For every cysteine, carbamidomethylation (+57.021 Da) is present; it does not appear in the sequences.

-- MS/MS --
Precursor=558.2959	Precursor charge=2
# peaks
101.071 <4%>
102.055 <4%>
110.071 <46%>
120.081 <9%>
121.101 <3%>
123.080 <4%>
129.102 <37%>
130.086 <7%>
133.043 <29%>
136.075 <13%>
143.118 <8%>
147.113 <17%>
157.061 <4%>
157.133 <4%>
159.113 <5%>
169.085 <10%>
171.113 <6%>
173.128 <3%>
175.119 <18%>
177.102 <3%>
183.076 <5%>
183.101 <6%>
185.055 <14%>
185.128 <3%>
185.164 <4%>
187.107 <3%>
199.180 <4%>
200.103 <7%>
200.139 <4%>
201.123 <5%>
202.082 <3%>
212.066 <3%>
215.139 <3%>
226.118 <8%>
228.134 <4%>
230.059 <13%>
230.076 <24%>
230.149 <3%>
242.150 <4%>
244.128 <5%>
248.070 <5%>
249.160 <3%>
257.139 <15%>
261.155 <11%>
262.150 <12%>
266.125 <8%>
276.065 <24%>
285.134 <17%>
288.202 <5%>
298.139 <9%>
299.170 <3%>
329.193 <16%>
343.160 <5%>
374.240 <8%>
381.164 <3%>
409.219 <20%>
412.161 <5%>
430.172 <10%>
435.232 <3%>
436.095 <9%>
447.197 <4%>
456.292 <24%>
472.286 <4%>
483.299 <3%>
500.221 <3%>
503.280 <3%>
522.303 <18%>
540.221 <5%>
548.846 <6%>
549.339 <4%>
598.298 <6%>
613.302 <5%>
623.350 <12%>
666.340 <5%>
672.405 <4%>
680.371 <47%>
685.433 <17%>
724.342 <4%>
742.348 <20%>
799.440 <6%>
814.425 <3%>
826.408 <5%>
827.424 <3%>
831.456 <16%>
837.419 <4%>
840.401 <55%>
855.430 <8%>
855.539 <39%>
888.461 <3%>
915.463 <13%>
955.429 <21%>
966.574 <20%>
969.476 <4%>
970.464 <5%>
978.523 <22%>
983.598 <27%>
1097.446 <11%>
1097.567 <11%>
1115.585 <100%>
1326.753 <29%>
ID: HFNTLELNK (confidence 99%)
PTMs: none
Elemental formula: C50H78N14O15
Theoretical neutral mass: 1114.5771 Da
Error: +0.1 ppm
Explained intensity: 32%
Cleavages seen: 7 of 8
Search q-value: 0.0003
Neutral mass: 1114.577 Da
Stretches of unproven order: N3-T4
Explained peaks: 147.113 (y1), 261.155 (y2), 374.240 (y3), 503.280 (y4), 831.456 (y7), 978.523 (y8), 285.134 (b2), 500.221 (b4), 613.302 (b5), 742.348 (b6), 855.430 (b7), 969.476 (b8), 129.102 (y1-H2O), 130.086 (y1-NH3), 244.128 (y2-NH3), 814.425 (y7-NH3), 381.164 (b3-H2O), 724.342 (b6-H2O), 837.419 (b7-H2O), 257.139 (a2), 1115.585 (parent), 102.055 (imm. E), 110.071 (imm. H), 120.081 (imm. F)

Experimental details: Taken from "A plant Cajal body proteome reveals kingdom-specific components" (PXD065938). Taxon: Nicotiana benthamiana. Experimental condition: material: leaf nuclear fractions and isolated Cajal bodies; extract: fluorescence-activated sorted nuclei and particles, crosslink reversed; method: label-free, Orbitrap Exploris 480, top20 HCD; pooled peak list. Digestion was done with trypsin. Peaks come from MaxQuant's processed lists, in which most multiply charged fragments are given as 1+.